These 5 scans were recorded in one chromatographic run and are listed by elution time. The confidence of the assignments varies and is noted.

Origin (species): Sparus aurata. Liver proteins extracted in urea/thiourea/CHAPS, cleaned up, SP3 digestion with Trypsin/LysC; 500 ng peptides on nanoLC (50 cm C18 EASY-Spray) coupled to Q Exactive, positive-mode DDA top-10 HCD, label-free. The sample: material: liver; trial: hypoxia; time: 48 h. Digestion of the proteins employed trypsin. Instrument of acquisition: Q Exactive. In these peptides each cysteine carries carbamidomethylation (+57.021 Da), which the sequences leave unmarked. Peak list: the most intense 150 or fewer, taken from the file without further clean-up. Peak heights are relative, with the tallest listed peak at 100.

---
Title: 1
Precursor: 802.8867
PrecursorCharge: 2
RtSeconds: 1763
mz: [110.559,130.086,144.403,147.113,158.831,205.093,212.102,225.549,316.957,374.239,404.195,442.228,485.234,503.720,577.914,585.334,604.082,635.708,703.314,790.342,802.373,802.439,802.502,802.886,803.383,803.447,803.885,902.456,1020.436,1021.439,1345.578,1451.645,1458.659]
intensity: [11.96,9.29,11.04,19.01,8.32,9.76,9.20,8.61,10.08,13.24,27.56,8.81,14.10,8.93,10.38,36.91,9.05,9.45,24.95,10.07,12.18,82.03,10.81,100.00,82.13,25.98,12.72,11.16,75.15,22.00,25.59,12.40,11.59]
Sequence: RN(-17.03)GQTYSTEPNNLK 25%; else RNGQ(-17.03)TYSTEPNNLK 15%
The fragments leave the site open.
Observed mass: 1603.759 Da
Identified fragments under the best match: {"130.086": "y1-NH3", "147.113": "y1", "212.102": "internal PN", "374.239": "y3", "585.334": "y5", "703.314": "b6", "790.342": "b7", "802.886": "precursor(2+)", "803.383": "precursor(2+)+i", "803.885": "precursor(2+)+2i", "902.456": "y8", "1020.436": "b9", "1021.439": "b9+i", "1345.578": "b12", "1458.659": "b13"}

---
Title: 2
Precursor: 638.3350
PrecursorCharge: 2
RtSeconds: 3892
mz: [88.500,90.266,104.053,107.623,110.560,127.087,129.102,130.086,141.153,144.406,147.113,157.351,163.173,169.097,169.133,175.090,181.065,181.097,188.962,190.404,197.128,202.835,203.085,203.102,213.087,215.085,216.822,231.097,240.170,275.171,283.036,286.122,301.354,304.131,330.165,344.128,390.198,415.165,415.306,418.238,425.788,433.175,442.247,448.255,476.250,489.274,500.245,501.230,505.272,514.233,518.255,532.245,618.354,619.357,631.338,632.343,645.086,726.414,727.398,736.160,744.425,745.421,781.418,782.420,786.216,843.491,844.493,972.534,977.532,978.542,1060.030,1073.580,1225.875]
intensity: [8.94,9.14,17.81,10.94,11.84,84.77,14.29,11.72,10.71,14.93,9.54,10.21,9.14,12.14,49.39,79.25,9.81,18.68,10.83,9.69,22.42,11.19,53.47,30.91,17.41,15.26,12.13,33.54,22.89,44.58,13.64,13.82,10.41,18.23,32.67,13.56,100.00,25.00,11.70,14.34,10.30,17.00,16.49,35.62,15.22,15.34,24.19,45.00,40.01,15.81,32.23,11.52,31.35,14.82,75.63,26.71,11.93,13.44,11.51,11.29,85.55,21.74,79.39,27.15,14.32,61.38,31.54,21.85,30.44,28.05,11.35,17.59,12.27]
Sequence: AMTEVLLQN(+0.98)GAK 99%
Modified residues: deamidation on N9
Theoretical neutral mass: 1274.6540 Da
Bonds covered: 9 of 11
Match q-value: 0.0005
Protein match: 15-hydroxyprostaglandin dehydrogenase [NAD(+)] (zgc:56585, A0A671YDM0)
Taxon: Sparus aurata
Observed mass: 1274.655 Da
Order not fixed by the main ion series: A1-M2, G10-A11
Identified fragments: {"104.053": "M immonium", "129.102": "y1-H2O", "130.086": "y1-NH3", "147.113": "y1", "175.090": "a2", "203.085": "b2", "203.102": "internal TE-CO", "213.087": "internal TE-H2O", "231.097": "internal TE", "275.171": "y3", "286.122": "b3-H2O", "304.131": "b3", "330.165": "internal TEV", "390.198": "y4", "415.165": "b4-H2O", "433.175": "b4", "501.230": "y5-NH3", "514.233": "b5-H2O", "518.255": "y5", "532.245": "b5", "631.338": "y6", "632.343": "y6+i", "727.398": "y7-NH3", "744.425": "y7", "745.421": "y7+i", "843.491": "y8", "844.493": "y8+i", "972.534": "y9", "1073.580": "y10"}

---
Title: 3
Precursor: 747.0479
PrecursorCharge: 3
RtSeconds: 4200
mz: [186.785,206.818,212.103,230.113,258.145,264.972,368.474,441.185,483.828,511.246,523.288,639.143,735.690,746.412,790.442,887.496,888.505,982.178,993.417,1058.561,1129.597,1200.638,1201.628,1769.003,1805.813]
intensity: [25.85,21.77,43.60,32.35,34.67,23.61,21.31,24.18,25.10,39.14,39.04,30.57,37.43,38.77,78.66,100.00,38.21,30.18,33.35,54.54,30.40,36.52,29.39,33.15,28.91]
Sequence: QTIQCAVTHAAGNPPAVTFQK 90%
Modified residues: only the fixed ones
Theoretical neutral mass: 2238.1215 Da
Bonds covered: 7 of 20
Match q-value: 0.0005
Protein match: Ig-like domain-containing protein (A0A671USN8)
Taxon: Sparus aurata
Observed mass: 2238.122 Da
Order not fixed by the main ion series: Q1-T2, I3-H9, G12-N13, P15-V17, T18-K21
Identified fragments: {"212.103": "b2-H2O", "230.113": "b2", "258.145": "y2-NH3", "511.246": "b9-H2O(2+)", "523.288": "y4", "790.442": "y7", "887.496": "y8", "888.505": "y8+i", "1058.561": "y10", "1129.597": "y11", "1200.638": "y12"}

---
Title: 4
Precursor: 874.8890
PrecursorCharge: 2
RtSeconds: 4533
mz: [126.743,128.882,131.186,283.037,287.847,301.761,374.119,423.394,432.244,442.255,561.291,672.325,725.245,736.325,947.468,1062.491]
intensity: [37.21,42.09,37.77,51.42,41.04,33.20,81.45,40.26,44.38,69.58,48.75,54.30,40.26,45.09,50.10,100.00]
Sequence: EDEVDVDGTVEEDLGK 90%
Modified residues: none
Theoretical neutral mass: 1747.7636 Da
Bonds covered: 5 of 15
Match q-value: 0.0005
Observed mass: 1747.763 Da
Order not fixed by the main ion series: E1-E3, V4-V6, G8-E11, D13-K16
Identified fragments: {"374.119": "b3", "432.244": "y4", "561.291": "y5", "672.325": "y6-H2O", "947.468": "y9", "1062.491": "y10"}

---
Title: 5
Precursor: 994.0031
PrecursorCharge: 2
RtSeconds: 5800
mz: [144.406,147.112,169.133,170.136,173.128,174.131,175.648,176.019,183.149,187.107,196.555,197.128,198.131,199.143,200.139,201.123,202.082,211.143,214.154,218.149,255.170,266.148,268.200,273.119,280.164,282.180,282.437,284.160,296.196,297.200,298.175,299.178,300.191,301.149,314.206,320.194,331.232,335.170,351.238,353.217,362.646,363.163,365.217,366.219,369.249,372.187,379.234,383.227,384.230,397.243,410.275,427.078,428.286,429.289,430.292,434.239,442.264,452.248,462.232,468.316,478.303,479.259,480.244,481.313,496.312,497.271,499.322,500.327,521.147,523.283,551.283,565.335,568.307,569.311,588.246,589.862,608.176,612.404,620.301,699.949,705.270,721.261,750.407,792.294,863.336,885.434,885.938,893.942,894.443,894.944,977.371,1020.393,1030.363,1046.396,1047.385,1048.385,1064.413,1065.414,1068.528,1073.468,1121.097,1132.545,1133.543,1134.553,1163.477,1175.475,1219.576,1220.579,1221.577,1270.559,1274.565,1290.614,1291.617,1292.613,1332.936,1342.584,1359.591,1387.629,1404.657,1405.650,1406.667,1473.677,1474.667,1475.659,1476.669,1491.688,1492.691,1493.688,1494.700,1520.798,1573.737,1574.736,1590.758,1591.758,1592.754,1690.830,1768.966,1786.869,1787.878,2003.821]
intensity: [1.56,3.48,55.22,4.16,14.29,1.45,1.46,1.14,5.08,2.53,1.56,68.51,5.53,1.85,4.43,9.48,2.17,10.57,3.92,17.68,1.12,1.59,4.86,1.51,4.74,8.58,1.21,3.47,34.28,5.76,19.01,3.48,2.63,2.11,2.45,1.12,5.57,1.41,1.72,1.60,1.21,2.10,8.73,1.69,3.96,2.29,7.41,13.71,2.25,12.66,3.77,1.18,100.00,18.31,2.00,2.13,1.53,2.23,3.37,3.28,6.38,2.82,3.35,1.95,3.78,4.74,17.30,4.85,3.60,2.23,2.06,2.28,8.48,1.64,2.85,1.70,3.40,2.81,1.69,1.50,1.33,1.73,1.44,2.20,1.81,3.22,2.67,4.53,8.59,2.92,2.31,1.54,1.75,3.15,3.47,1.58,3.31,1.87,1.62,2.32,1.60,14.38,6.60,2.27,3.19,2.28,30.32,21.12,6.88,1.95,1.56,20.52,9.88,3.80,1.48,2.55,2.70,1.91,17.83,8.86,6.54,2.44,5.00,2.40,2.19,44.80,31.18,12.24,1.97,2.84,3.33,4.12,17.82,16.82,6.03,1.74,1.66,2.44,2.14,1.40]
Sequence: SLVPVPDKM(+15.99)SAVEDLENK 40%
Observed mass: 1985.992 Da
Identified fragments: {"147.112": "y1", "173.128": "a2", "174.131": "a2+i", "201.123": "b2", "282.180": "b3-H2O", "296.196": "internal VPV", "297.200": "internal VPV+i", "300.191": "b3", "369.249": "a4", "372.187": "y3-H2O", "379.234": "b4-H2O", "397.243": "b4", "468.316": "a5", "478.303": "b5-H2O", "496.312": "b5", "885.434": "y16-NH3(2+)", "885.938": "y16-NH3(2+)+i", "893.942": "y16(2+)", "894.443": "y16(2+)+i", "894.944": "y16(2+)+2i", "1473.677": "y13-H2O", "1474.667": "y13-NH3", "1475.659": "y13-NH3+i", "1476.669": "y13-NH3+2i", "1491.688": "y13", "1492.691": "y13+i", "1493.688": "y13+2i", "1494.700": "y13+3i", "1573.737": "y14-NH3", "1574.736": "y14-NH3+i", "1590.758": "y14", "1591.758": "y14+i", "1592.754": "y14+2i", "1786.869": "y16", "1787.878": "y16+i"}